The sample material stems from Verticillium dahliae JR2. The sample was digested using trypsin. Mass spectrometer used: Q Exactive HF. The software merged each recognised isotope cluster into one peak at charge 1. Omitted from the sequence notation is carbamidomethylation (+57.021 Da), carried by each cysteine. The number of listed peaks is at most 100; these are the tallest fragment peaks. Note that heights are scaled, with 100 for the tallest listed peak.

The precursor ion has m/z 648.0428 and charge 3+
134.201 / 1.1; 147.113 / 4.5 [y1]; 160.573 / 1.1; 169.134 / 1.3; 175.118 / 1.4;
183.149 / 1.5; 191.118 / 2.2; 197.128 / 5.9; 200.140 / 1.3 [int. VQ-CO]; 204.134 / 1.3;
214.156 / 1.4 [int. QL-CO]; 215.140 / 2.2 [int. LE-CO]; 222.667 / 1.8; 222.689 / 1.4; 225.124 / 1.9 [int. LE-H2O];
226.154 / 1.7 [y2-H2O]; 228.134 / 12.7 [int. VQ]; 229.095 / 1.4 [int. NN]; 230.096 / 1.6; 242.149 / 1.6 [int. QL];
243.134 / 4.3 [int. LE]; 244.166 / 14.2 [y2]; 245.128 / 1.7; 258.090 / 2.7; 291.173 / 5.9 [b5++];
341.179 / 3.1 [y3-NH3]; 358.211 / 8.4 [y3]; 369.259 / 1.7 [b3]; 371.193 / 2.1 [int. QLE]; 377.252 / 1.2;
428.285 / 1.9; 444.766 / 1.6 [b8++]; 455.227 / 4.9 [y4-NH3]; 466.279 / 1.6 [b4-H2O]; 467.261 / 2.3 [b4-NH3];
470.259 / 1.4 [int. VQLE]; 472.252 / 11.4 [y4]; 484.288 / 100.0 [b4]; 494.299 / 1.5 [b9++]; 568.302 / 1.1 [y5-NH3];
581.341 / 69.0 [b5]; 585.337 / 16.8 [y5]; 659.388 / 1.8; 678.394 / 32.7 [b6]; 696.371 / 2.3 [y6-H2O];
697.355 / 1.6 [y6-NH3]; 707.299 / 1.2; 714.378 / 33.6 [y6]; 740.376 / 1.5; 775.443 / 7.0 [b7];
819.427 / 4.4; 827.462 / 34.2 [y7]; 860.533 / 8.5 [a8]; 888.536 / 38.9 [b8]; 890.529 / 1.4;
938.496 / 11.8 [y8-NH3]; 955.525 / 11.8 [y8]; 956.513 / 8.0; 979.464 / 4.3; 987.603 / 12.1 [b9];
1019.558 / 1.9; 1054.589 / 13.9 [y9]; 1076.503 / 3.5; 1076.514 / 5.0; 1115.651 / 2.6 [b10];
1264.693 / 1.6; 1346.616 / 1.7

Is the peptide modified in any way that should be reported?
Negative.

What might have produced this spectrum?
RVIDPPPIVQLEINNPK
Estimated probability: 0.99